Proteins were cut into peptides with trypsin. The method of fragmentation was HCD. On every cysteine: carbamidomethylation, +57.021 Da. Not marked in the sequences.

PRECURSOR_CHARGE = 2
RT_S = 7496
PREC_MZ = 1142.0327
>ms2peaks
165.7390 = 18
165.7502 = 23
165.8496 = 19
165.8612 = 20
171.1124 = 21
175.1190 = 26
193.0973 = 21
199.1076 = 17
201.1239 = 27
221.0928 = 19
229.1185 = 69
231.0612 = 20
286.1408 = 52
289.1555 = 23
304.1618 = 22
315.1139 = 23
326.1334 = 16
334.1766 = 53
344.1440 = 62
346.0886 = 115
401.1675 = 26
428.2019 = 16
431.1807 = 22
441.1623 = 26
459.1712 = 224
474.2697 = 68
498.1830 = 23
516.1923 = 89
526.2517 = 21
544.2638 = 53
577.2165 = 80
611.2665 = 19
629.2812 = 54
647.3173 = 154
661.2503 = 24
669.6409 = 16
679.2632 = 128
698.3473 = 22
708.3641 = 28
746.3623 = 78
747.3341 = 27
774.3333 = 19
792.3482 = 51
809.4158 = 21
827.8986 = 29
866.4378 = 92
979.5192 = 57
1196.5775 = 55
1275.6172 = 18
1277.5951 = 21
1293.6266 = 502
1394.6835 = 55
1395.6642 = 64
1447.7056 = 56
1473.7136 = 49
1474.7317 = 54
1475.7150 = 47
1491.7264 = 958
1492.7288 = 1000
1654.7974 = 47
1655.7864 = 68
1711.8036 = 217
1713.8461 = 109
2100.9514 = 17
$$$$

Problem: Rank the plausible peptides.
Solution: IDDDIGYPTPGCLGTYAGLER
Confidence: 99%

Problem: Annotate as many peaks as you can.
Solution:
171.1124: IG internal
175.1190: y1
193.0973: GY-28 internal
199.1076: PT internal
201.1239: a2
221.0928: GY internal
229.1185: b2
231.0612: DD internal
286.1408: DIG internal
304.1618: y2
315.1139: PGC internal
326.1334: b3-18
334.1766: IGY internal
344.1440: b3
346.0886: DDD internal
401.1675: DDIG internal
431.1807: a4
441.1623: b4-18
459.1712: b4
474.2697: y4
611.2665: b6-18
629.2812: b6
647.3173: y12^2
708.3641: y6
746.3623: y14^2
774.3333: b7-18
792.3482: b7
809.4158: y7
827.8986: y15^2
866.4378: y8
979.5192: y9
1196.5775: y11
1275.6172: y12-18
1293.6266: y12
1394.6835: y13
1473.7136: y14-18
1491.7264: y14
1492.7288: y14 M+1
1654.7974: y15
1711.8036: y16

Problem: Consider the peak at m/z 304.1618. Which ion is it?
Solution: Peak at m/z 304.1618, assigned y2: the last 2 residues (ER), charge 1+.

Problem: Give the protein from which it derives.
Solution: Murein peptide amidase A (B9G79_10155, A0A1Z3N8U8, Bdellovibrio bacteriovorus), residues 161 to 181.

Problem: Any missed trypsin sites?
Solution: Zero.

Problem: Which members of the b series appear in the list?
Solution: b2, b3, b4, b6 and b7.